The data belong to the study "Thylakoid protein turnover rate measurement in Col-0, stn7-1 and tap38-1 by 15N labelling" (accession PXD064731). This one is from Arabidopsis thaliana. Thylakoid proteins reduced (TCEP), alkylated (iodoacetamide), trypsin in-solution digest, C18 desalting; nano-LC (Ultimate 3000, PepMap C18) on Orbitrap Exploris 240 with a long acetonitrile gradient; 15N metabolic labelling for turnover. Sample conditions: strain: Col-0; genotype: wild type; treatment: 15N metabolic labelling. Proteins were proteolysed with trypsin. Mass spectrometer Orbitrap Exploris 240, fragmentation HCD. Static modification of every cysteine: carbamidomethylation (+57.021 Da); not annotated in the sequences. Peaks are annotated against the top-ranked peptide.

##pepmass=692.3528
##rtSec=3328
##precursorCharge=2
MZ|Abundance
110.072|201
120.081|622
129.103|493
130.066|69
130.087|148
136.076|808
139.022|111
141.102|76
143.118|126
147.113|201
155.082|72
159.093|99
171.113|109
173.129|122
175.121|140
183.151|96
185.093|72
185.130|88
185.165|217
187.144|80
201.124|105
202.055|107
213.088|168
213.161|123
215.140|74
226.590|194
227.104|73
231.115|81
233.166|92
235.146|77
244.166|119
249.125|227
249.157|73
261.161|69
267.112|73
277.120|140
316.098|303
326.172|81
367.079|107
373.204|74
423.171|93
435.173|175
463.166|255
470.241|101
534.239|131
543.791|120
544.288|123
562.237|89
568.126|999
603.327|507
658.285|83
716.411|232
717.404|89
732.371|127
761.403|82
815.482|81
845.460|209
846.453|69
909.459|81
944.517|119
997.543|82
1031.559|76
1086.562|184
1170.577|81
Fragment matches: y1 +K 147.113; y2 +P 244.166; y6 732.371; y7 +I 845.460; y8 +V 944.517; b2 +EF 277.120; y1-H2O 129.103; y1-NH3 130.087; a2 249.125; immonium F 120.081; immonium Y 136.076; immonium W 159.093
Candidates, best first:
#1 EFYVITWNSPK - strong
Chemical formula: C67H94N14O18
Mass error: +2.9 ppm
Share of listed intensity explained: 32%
Bond coverage: 6 of 10
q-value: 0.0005
Cleavage: one end was not made by the enzyme